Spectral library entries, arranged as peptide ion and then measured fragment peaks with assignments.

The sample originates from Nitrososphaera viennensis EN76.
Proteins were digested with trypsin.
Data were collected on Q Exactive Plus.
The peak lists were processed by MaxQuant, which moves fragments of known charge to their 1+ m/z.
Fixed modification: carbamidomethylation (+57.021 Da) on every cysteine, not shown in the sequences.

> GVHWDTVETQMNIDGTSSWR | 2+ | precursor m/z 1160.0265
175.119	9	y1
244.165	3	?
266.161	2	a3
276.146	33	b3-H2O
294.156	100	b3
296.151	8	internal-HW-CO
324.145	15	internal-HW
361.199	1	y2
421.161	2	?
427.129	1	?
439.172	9	internal-HWD
448.228	4	y3
452.239	11	a4
480.236	20	b4
535.262	8	y4
540.224	1	internal-HWDT
595.262	31	b5
636.307	1	y5
639.283	2	y11-NH3^2+
668.323	1	?
678.297	8	b6-H2O
693.332	74	y6
696.310	16	b6
767.382	3	a7
777.365	14	b7-H2O
795.378	12	b7
796.393	2	?
808.357	16	y7
921.441	6	y8
924.422	19	b8
975.915	1	?
1025.480	3	b9
1035.488	13	y9
1073.491	2	?
1082.467	10	?
1082.985	2	?
1142.508	3	?
1153.519	4	b10
1166.521	14	y10
1285.551	1	?
1294.576	13	y11
1395.633	38	y12
1511.706	3	b13
1524.677	56	y13
1526.661	3	?
1623.751	12	y14
1624.740	13	y14 isotope
1626.699	5	b14
1706.757	1	y15-H2O
1724.806	19	y15
1726.760	2	?
1821.810	2	y16-H2O
1822.786	2	y16-NH3
1839.824	35	y16
2008.878	2	y17-NH3
2018.329	1	?
2025.898	57	y17
2301.018	8	?
2319.060	41	p
ID confidence: confident

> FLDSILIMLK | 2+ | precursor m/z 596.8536
86.097	32	imm. L/I
120.081	100	imm. F
129.103	3	y1-H2O
130.086	2	y1-NH3
147.113	7	y1
227.175	3	internal-IL
233.165	66	a2
245.132	2	internal-IM
260.198	6	y2
261.160	11	b2
298.140	4	internal-LDS-H2O
314.207	2	internal-SIL
316.150	9	internal-LDS
357.067	3	?
376.186	4	b3
391.237	14	y3
411.224	2	?
427.291	1	internal-SILI
429.234	13	internal-LDSI
504.321	7	y4
542.321	7	?
560.272	1	?
617.407	9	y5
673.364	5	?
730.491	2	y6
817.520	6	y7
932.546	29	y8
1045.627	5	y9
ID confidence: confident